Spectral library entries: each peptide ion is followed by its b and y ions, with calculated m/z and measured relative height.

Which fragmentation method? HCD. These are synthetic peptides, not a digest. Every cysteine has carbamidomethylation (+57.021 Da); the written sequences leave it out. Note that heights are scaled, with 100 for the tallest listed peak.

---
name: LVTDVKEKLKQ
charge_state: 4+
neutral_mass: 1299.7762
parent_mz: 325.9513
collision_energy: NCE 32
mass_to_charge: [147.076, 213.160, 275.171, 387.248, 388.255, 436.782, 494.295, 516.350, 544.819, 645.393, 773.488]
RelativeIntensity: [100, 17, 54, 41, 25, 30, 8, 22, 11, 42, 36]
label: ["y1", "b2", "y2", "y6++", "y3", "y7++", "y8++", "y4", "y9++", "y5", "y6"]

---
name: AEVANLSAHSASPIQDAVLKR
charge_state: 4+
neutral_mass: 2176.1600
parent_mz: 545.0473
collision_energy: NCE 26
mass_to_charge: [175.119, 201.087, 293.705, 300.155, 303.214, 371.193, 415.248, 416.298, 474.600, 498.279, 515.366, 520.317, 527.290, 563.833, 564.985, 586.404, 599.351, 602.999, 626.678, 642.867, 659.701, 701.430, 702.715, 711.397, 746.915, 790.431, 829.489, 846.973, 903.995, 939.513, 1039.626]
RelativeIntensity: [3, 53, 3, 9, 1, 2, 4, 4, 2, 1, 4, 8, 9, 4, 7, 4, 2, 27, 74, 6, 100, 11, 5, 6, 6, 14, 12, 4, 5, 3, 2]
label: ["y1", "b2", "y5++", "b3", "y2", "b4", "y7++", "y3", "y13+++", "y14+++", "y4", "y9++", "y15+++", "y10++", "y16+++", "y5", "y11++", "y17+++", "y18+++", "y12++", "y19+++", "y6", "y20+++", "y13++", "y14++", "y15++", "y7", "y16++", "y17++", "y18++", "y9"]

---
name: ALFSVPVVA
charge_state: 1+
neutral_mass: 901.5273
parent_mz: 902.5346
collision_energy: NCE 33
mass_to_charge: [185.128, 189.123, 288.192, 332.197, 385.245, 419.229, 484.313, 518.297, 615.350]
RelativeIntensity: [35, 22, 3, 19, 100, 21, 4, 4, 2]
label: ["b2", "y2", "y3", "b3", "y4", "b4", "y5", "b5", "b6"]

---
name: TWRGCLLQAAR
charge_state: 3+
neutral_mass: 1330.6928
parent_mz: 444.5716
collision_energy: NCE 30
mass_to_charge: [175.119, 246.156, 279.672, 288.134, 317.193, 331.147, 387.689, 444.235, 445.252, 501.257, 522.790, 558.336, 615.830, 661.287, 671.420, 774.372, 887.456, 888.472]
RelativeIntensity: [20, 7, 2, 2, 34, 7, 5, 7, 100, 2, 14, 30, 16, 32, 3, 43, 10, 5]
label: ["y1", "y2", "y5++", "b2", "y3", "b5++", "b6++", "b3", "y4", "b4", "y9++", "y5", "y10++", "b5", "y6", "b6", "b7", "y8"]

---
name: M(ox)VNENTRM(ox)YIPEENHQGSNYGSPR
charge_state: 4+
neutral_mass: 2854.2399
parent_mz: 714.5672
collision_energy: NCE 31
mass_to_charge: [175.119, 247.111, 272.172, 359.204, 361.154, 416.225, 431.198, 449.201, 483.225, 490.197, 504.716, 524.566, 551.755, 586.247, 608.776, 673.298, 693.331, 737.819, 751.343, 780.363, 786.345, 789.357, 820.358, 832.372, 837.385, 842.887, 861.388, 870.386, 877.380, 903.409, 924.419, 965.444, 1102.502, 1171.487, 1216.545, 1284.571, 1571.683]
RelativeIntensity: [4, 19, 9, 4, 5, 11, 4, 4, 2, 2, 15, 11, 18, 5, 10, 11, 9, 4, 2, 12, 100, 3, 4, 6, 64, 4, 6, 30, 2, 5, 4, 38, 9, 4, 4, 4, 3]
label: ["y1", "b2", "y2", "y3", "b3", "y4", "b7++", "y12+++", "y9++", "b4", "b8++", "y14+++", "y10++", "b9++", "y11++", "y12++", "y6", "y13++", "y19+++", "y7", "y14++", "y20+++", "b13++", "y21+++", "y8", "y15++", "b7", "y22+++", "b14++", "y23+++", "y16++", "y9", "y10", "b9", "y11", "b10", "y14"]

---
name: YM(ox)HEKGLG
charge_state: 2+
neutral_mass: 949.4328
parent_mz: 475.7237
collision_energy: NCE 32
mass_to_charge: [189.123, 246.145, 311.106, 320.674, 353.155, 374.240, 381.666, 394.192, 438.208, 448.165, 503.282, 577.208, 640.341, 705.302, 762.324, 787.377]
RelativeIntensity: [14, 2, 13, 62, 4, 44, 11, 29, 16, 7, 27, 9, 100, 8, 20, 8]
label: ["y2", "y3", "b2", "y6++", "b5++", "y4", "b6++", "y7++", "b7++", "b3", "y5", "b4", "y6", "b5", "b6", "y7"]

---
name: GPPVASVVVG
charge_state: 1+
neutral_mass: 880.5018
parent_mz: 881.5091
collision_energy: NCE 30
mass_to_charge: [155.081, 252.134, 351.203, 422.240, 509.272, 608.340, 707.409, 806.477]
RelativeIntensity: [30, 44, 53, 100, 37, 80, 73, 25]
label: ["b2", "b3", "b4", "b5", "b6", "b7", "b8", "b9"]